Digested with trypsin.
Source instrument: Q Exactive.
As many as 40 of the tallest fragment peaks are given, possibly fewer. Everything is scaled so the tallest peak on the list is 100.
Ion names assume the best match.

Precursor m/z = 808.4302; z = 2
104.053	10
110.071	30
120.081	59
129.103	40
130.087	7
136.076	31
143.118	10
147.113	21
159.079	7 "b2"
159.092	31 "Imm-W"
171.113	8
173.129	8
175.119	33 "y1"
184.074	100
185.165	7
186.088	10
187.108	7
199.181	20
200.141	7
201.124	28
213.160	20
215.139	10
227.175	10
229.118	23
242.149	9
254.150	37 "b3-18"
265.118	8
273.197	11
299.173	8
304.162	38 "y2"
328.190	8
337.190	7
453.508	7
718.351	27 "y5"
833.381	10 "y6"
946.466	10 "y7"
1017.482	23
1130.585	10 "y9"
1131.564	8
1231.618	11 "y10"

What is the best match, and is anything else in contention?
ASLLTLALDWLDER, probable